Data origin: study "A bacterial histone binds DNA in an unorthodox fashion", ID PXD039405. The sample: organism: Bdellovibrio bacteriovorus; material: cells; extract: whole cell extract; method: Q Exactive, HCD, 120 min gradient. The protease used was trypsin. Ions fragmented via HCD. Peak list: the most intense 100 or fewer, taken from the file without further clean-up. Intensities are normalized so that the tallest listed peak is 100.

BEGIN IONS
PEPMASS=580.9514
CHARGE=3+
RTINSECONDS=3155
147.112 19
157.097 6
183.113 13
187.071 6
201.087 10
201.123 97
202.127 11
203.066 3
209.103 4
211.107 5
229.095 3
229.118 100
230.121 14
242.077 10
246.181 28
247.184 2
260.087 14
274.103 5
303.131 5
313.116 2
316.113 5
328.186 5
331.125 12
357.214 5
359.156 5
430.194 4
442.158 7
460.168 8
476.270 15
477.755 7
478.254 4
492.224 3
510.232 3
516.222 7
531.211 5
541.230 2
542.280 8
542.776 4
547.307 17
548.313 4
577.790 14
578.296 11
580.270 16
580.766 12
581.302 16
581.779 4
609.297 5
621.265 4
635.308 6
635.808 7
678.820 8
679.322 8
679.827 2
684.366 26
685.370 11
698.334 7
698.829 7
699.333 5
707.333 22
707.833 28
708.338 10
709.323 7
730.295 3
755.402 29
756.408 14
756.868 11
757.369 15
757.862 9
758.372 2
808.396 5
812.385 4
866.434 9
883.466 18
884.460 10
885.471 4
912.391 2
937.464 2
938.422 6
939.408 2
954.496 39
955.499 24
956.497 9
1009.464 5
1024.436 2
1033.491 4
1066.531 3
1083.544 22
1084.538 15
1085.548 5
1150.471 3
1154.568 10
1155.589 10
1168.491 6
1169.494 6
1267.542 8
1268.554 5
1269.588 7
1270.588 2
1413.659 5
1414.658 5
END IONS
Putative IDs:
1. VEVGSDAEAQAHATEVK (99%)
Formula: C72H117N21O29; Share of listed intensity explained: 79%; Residues whose order the peaks leave open: V1-E2, T14-E15
Fragment ions: 147.112 [y_1], 246.181 [y_2], 476.270 [y_4], 547.307 [y_5], 684.366 [y_6], 755.402 [y_7], 883.466 [y_8], 954.496 [y_9], 477.755 [y_9++], 1083.544 [y_10], 542.280 [y_10++], 1154.568 [y_11], 577.790 [y_11++], 1269.588 [y_12], 635.308 [y_12++], 678.820 [y_13++], 1413.659 [y_14], 707.333 [y_14++], 756.868 [y_15++], 229.118 [b_2], 328.186 [b_3], 357.214 [y_3-H2O], 866.434 [y_8-NH3], 937.464 [y_9-NH3], 1066.531 [y_10-NH3], 698.334 [y_14-H2O++], 698.829 [y_14-NH3++], 812.385 [y_16-H2O++], 211.107 [b_2-H2O], 201.123 [a_2], 157.097 [internal-VG], 187.071 [internal-DA], 201.087 [internal-AE], 203.066 [internal-SD], 209.103 [internal-AH], 242.077 [internal-GSD-H2O], 260.087 [internal-GSD], 274.103 [internal-SDA], 316.113 [internal-DAE], 331.125 [internal-GSDA], 359.156 [internal-VGSD], 202.127 [a_2 isotope], 230.121 [b_2 isotope], 247.184 [y_2 isotope], 478.254 [y_9++ isotope], 548.313 [y_5 isotope], 578.296 [y_11++ isotope], 635.808 [y_12++ isotope], 679.322 [y_13++ isotope], 679.827 [y_13++ 2nd isotope], 685.370 [y_6 isotope], 699.333 [y_14-NH3++ isotope], 707.833 [y_14++ isotope], 708.338 [y_14++ 2nd isotope], 756.408 [y_7 isotope], 757.369 [y_15++ isotope], 955.499 [y_9 isotope], 956.497 [y_9 2nd isotope], 1084.538 [y_10 isotope], 1085.548 [y_10 2nd isotope], 1270.588 [y_12 isotope], 1414.658 [y_14 isotope]